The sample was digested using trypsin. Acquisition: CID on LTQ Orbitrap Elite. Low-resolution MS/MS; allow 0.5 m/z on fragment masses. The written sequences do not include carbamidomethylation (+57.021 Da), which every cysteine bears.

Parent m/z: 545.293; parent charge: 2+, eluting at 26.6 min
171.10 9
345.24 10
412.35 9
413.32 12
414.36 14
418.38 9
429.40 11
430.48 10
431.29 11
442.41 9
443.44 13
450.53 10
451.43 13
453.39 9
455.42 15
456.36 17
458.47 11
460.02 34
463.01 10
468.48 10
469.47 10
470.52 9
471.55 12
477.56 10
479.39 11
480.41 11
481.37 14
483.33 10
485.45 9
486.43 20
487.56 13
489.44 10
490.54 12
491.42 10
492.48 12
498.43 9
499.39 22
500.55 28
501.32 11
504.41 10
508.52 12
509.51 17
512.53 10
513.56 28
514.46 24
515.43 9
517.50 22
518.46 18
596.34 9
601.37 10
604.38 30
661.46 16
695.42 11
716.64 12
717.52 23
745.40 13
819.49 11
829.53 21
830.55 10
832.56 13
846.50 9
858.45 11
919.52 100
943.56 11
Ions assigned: b2 171.10; a4 345.24; y4 418.38; y9(2+) 460.02; b5 486.43; y5 489.44; b6 601.37; y6 604.38; y7 717.52; y8 832.56; y9 919.52; b10 943.56
Ranking:
1) AVSDLDASAIK | 99%
PTMs: none
Calculated mass: 1088.5714 Da
Backbone bonds with an ion: 7 of 10
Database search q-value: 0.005
Measured neutral mass: 1088.571 Da
Order not fixed by the main ion series: A1-V2, S8-I10